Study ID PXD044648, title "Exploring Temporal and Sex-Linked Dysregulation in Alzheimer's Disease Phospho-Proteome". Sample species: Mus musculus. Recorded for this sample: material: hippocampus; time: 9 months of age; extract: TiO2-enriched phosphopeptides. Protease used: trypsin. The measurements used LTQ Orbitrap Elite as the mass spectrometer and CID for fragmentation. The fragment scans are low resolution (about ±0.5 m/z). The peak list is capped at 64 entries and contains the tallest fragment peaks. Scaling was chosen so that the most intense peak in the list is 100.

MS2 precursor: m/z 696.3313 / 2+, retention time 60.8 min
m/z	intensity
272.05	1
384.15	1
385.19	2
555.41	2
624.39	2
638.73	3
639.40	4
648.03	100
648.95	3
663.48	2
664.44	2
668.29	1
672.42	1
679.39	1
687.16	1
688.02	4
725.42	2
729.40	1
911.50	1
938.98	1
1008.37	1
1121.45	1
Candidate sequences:
1. SPS[+79.9663]PTLGESLAPR (prob. 65%)
2. S[+79.9663]PSPTLGESLAPR (prob. 15%)
3. SPSPT[+79.9663]LGESLAPR (prob. 5%)
The doubt is over which residue is modified.
Neutral mass: 1390.648 Da
Fragment ions (first sequence): 663.48 b6